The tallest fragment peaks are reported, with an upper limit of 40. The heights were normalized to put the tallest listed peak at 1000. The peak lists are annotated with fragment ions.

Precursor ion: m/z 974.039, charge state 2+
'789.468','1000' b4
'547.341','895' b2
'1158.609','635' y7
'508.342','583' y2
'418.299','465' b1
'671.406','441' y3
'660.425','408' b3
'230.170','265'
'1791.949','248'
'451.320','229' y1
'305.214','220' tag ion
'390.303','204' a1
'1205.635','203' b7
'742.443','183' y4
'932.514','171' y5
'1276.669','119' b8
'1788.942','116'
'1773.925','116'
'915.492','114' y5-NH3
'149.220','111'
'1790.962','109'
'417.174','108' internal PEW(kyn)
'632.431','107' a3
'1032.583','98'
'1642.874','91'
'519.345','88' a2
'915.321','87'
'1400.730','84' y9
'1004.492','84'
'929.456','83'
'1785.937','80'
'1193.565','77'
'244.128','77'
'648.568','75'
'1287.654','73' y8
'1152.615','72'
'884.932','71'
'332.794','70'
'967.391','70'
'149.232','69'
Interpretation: (tmtpro)-LEIEPEW(kyn)AYGK(tmtpro)
Conf.: 90%
Modified residues: a TMTpro tag on the N-terminus, oxidation to kynurenine on W7 and a TMTpro tag on K11
Monoisotopic mass: 1946.0646 Da
Backbone bonds with an ion: 9 of 10
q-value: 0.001
Protein's organism: Mus musculus

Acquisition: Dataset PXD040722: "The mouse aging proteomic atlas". The sample was sourced from Mus musculus. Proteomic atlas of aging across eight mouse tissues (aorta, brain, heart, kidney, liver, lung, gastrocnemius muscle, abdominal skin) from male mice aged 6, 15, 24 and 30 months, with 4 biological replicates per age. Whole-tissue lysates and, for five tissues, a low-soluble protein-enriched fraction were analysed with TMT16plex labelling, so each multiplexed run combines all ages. The enzyme used for digestion was trypsin. Data were collected on Orbitrap Fusion Lumos.